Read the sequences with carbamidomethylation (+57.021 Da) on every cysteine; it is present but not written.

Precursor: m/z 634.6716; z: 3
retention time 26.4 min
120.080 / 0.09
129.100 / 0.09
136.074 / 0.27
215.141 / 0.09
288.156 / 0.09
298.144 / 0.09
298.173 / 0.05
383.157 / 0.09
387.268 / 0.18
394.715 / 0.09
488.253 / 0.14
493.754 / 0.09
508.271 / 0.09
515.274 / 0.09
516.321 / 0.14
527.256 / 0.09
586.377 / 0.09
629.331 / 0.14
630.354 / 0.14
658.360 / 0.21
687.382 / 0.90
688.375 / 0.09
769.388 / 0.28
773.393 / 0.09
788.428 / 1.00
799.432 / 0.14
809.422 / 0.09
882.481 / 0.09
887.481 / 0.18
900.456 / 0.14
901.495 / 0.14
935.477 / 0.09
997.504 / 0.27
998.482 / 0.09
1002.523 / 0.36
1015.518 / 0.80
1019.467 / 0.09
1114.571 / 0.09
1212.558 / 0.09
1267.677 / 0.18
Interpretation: ELMKLDGIDVTGNEVLR (high)
Modified residues: none
Molecular formula: C81H140N22O28S
Theoretical neutral mass: 1900.9928 Da
Precursor mass error: +0.1 ppm
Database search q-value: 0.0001
Order not shown by the fragments: E1-I8, V15-R17
Explained peaks: a2 = 215.14 | y3 = 387.27 | y7++ = 394.72 | int(MKLD) = 488.25 | y4 = 516.32 | y5 = 630.35 | y6 = 687.38 | b7-H2O = 769.39 | y7 = 788.43 | b8-H2O = 882.48 | y8 = 887.48 | b9-H2O = 997.50 | b9-NH3 = 998.48 | y9 = 1002.52 | b9 = 1015.52 | b10 = 1114.57

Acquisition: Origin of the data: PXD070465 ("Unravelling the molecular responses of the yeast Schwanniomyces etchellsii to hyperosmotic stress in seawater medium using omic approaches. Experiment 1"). Digestion was done with trypsin. The instrument used was TripleTOF 6600+.